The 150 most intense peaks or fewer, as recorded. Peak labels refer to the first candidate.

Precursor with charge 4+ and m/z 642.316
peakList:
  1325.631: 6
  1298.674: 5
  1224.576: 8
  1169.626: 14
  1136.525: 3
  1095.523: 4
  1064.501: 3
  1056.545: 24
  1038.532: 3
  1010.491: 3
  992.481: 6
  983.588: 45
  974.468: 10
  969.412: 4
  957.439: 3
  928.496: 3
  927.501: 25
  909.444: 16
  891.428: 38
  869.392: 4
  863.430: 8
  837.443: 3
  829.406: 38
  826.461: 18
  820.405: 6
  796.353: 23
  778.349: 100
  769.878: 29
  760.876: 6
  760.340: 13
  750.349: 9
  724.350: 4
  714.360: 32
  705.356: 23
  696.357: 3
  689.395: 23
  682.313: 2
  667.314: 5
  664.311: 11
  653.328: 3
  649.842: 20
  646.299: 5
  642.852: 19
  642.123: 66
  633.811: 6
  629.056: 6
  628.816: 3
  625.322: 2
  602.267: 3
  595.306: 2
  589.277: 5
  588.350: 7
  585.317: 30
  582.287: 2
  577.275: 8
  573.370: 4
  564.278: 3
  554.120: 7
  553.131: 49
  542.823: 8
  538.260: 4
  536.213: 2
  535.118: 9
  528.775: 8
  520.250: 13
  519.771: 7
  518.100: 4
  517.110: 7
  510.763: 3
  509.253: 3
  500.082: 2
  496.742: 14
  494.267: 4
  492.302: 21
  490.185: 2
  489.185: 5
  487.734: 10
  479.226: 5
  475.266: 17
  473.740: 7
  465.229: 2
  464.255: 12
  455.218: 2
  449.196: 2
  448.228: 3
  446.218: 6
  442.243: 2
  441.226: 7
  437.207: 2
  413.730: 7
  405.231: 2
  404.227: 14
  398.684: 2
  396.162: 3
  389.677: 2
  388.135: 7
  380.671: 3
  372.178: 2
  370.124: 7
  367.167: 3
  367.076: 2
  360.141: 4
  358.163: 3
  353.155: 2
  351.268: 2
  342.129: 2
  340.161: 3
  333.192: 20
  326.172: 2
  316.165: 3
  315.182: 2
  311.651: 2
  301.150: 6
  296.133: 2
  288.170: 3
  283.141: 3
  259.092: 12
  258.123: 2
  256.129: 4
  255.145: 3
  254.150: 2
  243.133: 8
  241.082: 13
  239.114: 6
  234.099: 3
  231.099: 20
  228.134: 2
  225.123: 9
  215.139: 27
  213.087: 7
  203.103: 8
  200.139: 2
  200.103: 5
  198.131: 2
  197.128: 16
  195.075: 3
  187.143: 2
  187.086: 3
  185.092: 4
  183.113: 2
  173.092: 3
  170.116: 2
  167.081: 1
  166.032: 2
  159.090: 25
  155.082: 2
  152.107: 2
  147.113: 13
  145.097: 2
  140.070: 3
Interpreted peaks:
  778.349 b8-18
  829.406 y14^2
  891.428 b9-18
  714.360 y12^2
  585.317 y10^2
  769.878 y13-18^2
  215.139 a2
  159.090 imm W
  927.501 y8
  1056.545 y9
  796.353 b8
  705.356 y12-18^2
  689.395 y6
  231.099 internal TE
  649.842 y11^2
  333.192 y2
  826.461 y7
  475.266 y4
  909.444 b9
  496.742 b10-18^2
  1169.626 y10
  404.227 y3
  520.250 b5-18
  147.113 y1
  241.082 internal EE-18
  259.092 internal EE
  464.255 y8^2
  664.311 b7-18
  225.123 b2-18
  528.775 y9^2
  577.275 b6-18
  203.103 internal TE-28
  243.133 b2
  588.350 y5
  213.087 internal TE-18
  413.730 y7^2
  519.771 y9-18^2
  370.124 internal EEE-18
  388.135 internal EEE
  992.481 b10-18
  820.405 y14-18^2
  446.218 b9-18^2
  239.114 internal TH
  489.185 internal TEEE
  1298.674 y11
  538.260 b5
  360.141 internal TEE
  396.162 internal HGSN
  340.161 internal THT
  1010.491 b10
  1038.532 y9-18
  316.165 y2-17
  928.496 y8 iso1
  372.178 internal EEL
  315.182 y2-18
  342.129 internal TEE-18
  296.133 internal GTH
  682.313 b7
  389.677 b8-18^2
  405.231 y3 iso1
  398.684 b8^2
  455.218 b9^2
  200.139 internal NL-28
  353.155 internal GTHG
  258.123 internal AW
  490.185 internal TEEE iso1
  442.243 internal IAAW
  228.134 internal NL
Best hit: ELGTHGSNLTEEELETHTIAAWK
Assignment confidence: 0.99
Next best: none in contention
Mods: none | Chemical formula: C111H172N30O40 | Calculated mass: 2565.2347 Da | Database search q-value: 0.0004 | Measured neutral mass: 2565.235 Da | Order taken from the database: E1-L2, G3-H5, G6-S7

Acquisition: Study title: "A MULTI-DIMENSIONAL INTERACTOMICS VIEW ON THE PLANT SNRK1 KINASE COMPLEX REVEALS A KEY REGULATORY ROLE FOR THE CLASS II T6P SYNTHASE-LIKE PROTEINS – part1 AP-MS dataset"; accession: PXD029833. The sample comes from Arabidopsis thaliana. Proteins were proteolysed with trypsin.